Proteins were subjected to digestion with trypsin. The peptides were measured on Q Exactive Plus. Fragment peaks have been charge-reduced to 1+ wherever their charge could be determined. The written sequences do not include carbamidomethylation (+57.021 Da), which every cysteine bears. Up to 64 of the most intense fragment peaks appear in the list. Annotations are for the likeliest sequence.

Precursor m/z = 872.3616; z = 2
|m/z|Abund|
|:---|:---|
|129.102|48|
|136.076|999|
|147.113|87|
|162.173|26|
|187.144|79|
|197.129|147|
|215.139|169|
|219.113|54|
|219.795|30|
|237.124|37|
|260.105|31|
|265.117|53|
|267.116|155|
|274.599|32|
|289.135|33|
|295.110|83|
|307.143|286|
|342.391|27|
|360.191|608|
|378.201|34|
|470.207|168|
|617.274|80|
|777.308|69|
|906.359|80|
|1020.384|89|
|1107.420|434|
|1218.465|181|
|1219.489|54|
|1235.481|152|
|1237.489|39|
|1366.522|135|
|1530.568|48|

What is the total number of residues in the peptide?
It contains 13 residues.

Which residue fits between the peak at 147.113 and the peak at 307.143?
The difference is 160.030, which corresponds to cysteine (C) with carbamidomethylation, residue mass 160.031.

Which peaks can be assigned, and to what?
  136.076 Imm-Y
  360.191 b3-H2O
  1107.420 y8
  307.143 y2
  1218.465 y9-NH3
  215.139 b2
  470.207 y3
  267.116 internal YM-CO
  1235.481 y9
  197.129 b2-H2O
  1366.522 y10
  1020.384 y7
  147.113 y1
  295.110 internal YM
  617.274 y4
  187.144 a2
  777.308 y5
  265.117 internal TY
  129.102 y1-H2O
  237.124 internal TY-CO
  378.201 b3
  289.135 y2-H2O
  260.105 internal MQ

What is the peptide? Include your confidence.
LTYMQSDQCFYCK
Assignment confidence: high